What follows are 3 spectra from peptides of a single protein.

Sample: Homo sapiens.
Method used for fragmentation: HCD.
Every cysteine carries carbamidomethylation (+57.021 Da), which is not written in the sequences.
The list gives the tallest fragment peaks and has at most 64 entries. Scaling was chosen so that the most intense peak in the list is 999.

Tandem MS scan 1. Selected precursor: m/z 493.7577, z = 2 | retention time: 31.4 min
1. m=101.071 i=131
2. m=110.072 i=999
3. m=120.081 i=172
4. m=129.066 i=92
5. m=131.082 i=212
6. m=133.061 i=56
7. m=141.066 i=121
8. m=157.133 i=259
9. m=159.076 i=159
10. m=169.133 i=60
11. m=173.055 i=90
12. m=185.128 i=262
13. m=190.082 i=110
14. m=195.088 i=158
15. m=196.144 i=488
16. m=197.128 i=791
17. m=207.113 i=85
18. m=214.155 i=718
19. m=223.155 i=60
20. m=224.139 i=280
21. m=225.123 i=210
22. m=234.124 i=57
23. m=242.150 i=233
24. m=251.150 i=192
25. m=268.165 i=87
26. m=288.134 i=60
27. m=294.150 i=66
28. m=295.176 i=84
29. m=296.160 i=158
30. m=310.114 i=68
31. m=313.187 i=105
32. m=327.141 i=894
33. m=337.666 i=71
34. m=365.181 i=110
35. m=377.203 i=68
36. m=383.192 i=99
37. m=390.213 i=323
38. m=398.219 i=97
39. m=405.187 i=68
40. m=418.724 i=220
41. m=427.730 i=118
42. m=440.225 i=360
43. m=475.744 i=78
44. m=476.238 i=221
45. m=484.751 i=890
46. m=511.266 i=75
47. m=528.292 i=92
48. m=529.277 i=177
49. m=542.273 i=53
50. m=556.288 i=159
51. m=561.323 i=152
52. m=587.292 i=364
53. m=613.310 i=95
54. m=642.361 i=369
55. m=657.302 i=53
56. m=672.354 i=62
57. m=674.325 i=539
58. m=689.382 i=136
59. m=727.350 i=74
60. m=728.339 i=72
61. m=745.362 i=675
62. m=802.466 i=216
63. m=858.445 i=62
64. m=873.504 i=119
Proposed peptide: QLASFLHGN
Est. probability: 99%
Next best: none close
Assigned peaks: 101.07 is a1 | 110.07 is immonium H | 120.08 is immonium F | 131.08 is internal AS-28 | 133.06 is y1 | 141.07 is internal AS-18 | 157.13 is internal LA-28 | 159.08 is internal AS | 173.06 is y2-17 | 185.13 is internal LA | 190.08 is y2 | 195.09 is internal HG | 214.16 is a2 | 223.16 is internal LH-28 | 224.14 is b2-18 | 225.12 is b2-17 | 242.15 is b2 | 251.15 is internal LH | 294.15 is y5^2 | 295.18 is b3-18 | 296.16 is b3-17 | 310.11 is y3-17 | 313.19 is b3 | 327.14 is y3 | 337.67 is y6^2 | 383.19 is b4-17 | 390.21 is b7-18^2 | 398.22 is internal FLH | 418.72 is b8-18^2 | 427.73 is b8^2 | 440.23 is y4 | 484.75 is parent-18^2 | 529.28 is b5-18 | 587.29 is y5 | 642.36 is b6-18 | 657.30 is y6-17 | 674.33 is y6 | 727.35 is y7-18 | 728.34 is y7-17 | 745.36 is y7 | 858.45 is y8

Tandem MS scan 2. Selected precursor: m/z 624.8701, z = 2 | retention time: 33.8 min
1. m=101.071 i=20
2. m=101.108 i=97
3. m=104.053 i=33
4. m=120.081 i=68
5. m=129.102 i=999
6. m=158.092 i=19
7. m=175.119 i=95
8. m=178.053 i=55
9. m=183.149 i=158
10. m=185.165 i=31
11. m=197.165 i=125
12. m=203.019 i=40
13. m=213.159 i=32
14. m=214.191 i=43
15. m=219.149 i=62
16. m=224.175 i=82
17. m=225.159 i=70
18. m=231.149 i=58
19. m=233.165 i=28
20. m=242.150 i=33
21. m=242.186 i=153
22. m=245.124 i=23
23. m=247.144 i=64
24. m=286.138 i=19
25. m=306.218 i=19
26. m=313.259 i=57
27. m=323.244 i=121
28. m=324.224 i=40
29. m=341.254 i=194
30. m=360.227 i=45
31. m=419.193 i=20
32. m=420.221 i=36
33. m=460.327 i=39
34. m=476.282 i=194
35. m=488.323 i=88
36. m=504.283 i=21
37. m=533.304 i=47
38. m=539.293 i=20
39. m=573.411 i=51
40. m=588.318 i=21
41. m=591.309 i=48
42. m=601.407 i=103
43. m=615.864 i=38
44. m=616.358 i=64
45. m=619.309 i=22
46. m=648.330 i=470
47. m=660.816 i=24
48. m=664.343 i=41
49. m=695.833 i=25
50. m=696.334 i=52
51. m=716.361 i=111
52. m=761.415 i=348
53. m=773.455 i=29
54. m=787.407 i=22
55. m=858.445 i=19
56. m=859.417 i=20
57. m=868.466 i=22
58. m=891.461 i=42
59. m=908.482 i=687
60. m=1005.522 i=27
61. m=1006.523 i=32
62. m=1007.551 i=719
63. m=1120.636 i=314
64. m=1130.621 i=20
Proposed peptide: KLVFIGDTLSR
Est. probability: 99%
Next best: none close
Assigned peaks: 101.11 is a1 | 120.08 is immonium F | 158.09 is y1-17 | 175.12 is y1 | 185.17 is internal LV-28 | 213.16 is internal LV | 214.19 is a2 | 219.15 is internal VF-28 | 224.18 is b2-18 | 225.16 is b2-17 | 242.19 is b2 | 245.12 is y2-17 | 247.14 is internal VF | 286.14 is internal IGD | 313.26 is a3 | 323.24 is b3-18 | 324.22 is b3-17 | 341.25 is b3 | 360.23 is internal LVF | 460.33 is a4 | 476.28 is y4 | 488.32 is b4 | 504.28 is y9^2 | 573.41 is a5 | 591.31 is y5 | 601.41 is b5 | 615.86 is parent-18^2 | 616.36 is parent-17^2 | 648.33 is y6 | 761.42 is y7 | 773.46 is b7 | 891.46 is y8-17 | 908.48 is y8 | 1007.55 is y9 | 1120.64 is y10

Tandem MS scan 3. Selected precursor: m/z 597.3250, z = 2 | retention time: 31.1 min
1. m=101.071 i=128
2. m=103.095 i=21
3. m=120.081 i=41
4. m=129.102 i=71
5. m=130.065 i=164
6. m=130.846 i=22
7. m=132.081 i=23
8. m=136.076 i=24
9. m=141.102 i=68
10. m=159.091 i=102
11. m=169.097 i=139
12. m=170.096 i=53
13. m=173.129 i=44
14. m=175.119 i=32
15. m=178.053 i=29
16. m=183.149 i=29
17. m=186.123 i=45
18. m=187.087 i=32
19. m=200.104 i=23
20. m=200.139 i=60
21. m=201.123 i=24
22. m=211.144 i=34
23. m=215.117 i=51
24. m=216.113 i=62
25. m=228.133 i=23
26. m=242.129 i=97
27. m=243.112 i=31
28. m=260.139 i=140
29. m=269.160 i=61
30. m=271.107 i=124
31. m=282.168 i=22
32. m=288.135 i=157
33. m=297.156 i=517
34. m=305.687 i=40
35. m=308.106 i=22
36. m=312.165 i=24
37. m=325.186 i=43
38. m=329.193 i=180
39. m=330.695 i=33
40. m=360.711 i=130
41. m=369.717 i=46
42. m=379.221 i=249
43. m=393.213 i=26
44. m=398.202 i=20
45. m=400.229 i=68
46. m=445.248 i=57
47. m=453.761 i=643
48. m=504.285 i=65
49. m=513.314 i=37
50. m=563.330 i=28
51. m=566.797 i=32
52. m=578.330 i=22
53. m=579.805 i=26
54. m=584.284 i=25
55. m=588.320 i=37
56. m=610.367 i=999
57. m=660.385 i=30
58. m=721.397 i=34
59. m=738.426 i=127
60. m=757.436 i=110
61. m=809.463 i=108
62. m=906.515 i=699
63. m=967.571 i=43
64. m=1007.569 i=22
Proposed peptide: WTPAQPLAPGR
Est. probability: 99%
Next best: none close
Assigned peaks: 101.07 is immonium Q | 141.10 is internal PA-28 | 159.09 is immonium W | 169.10 is internal PA | 175.12 is y1 | 183.15 is internal PL-28 | 200.10 is internal AQ | 211.14 is internal PL | 260.14 is a2 | 288.14 is b2 | 297.16 is internal PAQ | 305.69 is y6^2 | 312.17 is y3-17 | 329.19 is y3 | 369.72 is y7^2 | 398.20 is internal TPAQ | 400.23 is y4 | 445.25 is y9-17^2 | 453.76 is y9^2 | 504.29 is y10^2 | 513.31 is y5 | 578.33 is internal PAQPLA | 584.28 is b5 | 588.32 is parent-18^2 | 610.37 is y6 | 721.40 is y7-17 | 738.43 is y7 | 809.46 is y8 | 906.52 is y9 | 1007.57 is y10

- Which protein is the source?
  Breast cancer anti-estrogen resistance protein 1 (BCAR1, P56945).

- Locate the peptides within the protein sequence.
  QLASFLHGN (592-600), WTPAQPLAPGR (722-732), KLVFIGDTLSR (791-801).

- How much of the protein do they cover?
  31 of the 870 residues, or 4%.